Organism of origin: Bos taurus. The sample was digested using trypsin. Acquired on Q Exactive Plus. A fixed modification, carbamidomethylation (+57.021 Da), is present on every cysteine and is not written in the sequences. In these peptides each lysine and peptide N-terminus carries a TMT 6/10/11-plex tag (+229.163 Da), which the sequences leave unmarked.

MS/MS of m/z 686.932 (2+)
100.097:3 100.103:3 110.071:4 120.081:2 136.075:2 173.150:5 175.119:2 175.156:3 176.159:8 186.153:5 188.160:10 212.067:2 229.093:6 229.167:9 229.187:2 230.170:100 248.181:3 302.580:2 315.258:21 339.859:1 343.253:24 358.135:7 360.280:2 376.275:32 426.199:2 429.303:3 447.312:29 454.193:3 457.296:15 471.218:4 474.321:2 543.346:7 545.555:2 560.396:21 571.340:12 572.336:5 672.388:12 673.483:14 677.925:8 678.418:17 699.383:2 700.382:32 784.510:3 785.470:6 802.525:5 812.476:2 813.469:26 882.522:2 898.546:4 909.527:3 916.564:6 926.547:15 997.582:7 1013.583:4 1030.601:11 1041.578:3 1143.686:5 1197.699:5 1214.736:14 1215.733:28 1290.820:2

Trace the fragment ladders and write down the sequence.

The neutral mass of the precursor (m/z 686.932, 2+) is 1371.849 Da.

The y series is read from the C-terminus and starts from water plus a proton (19.018):
y1 376.275: +357.257 = K(+229.16)
y2 447.312: +71.037 = A
y3 560.396: +113.084 = L/I
y4 673.483: +113.087 = L/I
y5 802.525: +129.042 = E
y6 916.564: +114.039 = N
y7 1030.601: +114.037 = N
The last y ion falls 342.26 short of MH+, which corresponds to L/I with the terminal +229.16

The b series is read from the N-terminus and starts from a proton (1.007):
b1 343.253: +342.246 = L/I with the terminal +229.16
b2 457.296: +114.043 = N
b3 571.340: +114.044 = N
b4 700.382: +129.042 = E
b5 813.469: +113.087 = L/I
b6 926.547: +113.078 = L/I
b7 997.582: +71.035 = A
Delta mass, final b ion to full peptide (MH+ minus water): 357.26 = K(+229.16)

The match is LNNELLAK (calculated mass 1371.849 Da). Caveat: nothing in these steps tells L from I.

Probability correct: 0.99
What each peak is: 229.093 = int NN | 230.170 = cleaved tag | 315.258 = a1 | 343.253 = b1 | 358.135 = int NNE | 376.275 = y1 | 429.303 = a2 | 447.312 = y2 | 457.296 = b2 | 471.218 = int NNEL | 543.346 = a3 | 560.396 = y3 | 571.340 = b3 | 672.388 = a4 | 673.483 = y4 | 677.925 = precursor-H2O++ | 678.418 = precursor-NH3++ | 700.382 = b4 | 784.510 = y5-H2O | 785.470 = a5 | 802.525 = y5 | 813.469 = b5 | 909.527 = b6-NH3 | 916.564 = y6 | 926.547 = b6 | 997.582 = b7 | 1013.583 = y7-NH3 | 1030.601 = y7